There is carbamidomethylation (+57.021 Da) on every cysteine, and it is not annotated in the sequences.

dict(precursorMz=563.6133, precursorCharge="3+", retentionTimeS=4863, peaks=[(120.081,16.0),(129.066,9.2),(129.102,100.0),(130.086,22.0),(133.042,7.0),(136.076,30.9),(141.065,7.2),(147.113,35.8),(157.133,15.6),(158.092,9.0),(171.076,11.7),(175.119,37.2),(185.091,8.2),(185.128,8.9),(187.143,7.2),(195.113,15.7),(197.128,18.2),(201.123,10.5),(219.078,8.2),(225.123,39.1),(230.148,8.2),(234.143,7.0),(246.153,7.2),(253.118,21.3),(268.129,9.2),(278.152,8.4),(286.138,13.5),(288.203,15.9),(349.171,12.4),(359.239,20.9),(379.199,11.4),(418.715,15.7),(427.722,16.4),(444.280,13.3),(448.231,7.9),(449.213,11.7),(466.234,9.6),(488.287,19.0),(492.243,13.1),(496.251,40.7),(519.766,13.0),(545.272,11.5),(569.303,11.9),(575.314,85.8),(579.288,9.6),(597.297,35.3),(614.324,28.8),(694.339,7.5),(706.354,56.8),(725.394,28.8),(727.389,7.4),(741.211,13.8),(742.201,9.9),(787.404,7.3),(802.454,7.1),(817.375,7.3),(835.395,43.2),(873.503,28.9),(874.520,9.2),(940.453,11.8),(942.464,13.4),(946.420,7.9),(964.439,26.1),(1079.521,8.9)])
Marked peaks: int(LA-CO) 157.13, y1-NH3 158.09, y1 175.12, int(LA) 185.13, a2 197.13, int(MS) 219.08, b2 225.12, int(TK) 230.15, y2 246.15, y3 359.24, b7-H2O 2+ 418.72, b7 2+ 427.72, y4 488.29, b8 2+ 492.24, b4 496.25, a5 569.30, y5 575.31, b5-H2O 579.29, b5 597.30, y6 706.35, b6 725.39, y7 835.40, y8-H2O 946.42, y8 964.44
Leading candidate: [Gln->pyro-Glu]-QLRDTKEEMSELAR - near certain
Modifications: cyclisation to pyroglutamate on the N-terminus
Calculated mass: 1687.8199 Da
Explained intensity: 49%
Bonds covered: 11 of 13
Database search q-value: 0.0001
Organism: Mus musculus

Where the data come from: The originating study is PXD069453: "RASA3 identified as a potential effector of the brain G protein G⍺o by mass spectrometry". The biological material was derived from Mus musculus. Recorded for this sample: material: whole brain lysate immunoprecipitate; treatment: control IgG IP; extract: gel plug in-gel tryptic digest. Cleaved with trypsin. Tandem mass spectra were obtained on Q Exactive Plus by means of HCD fragmentation.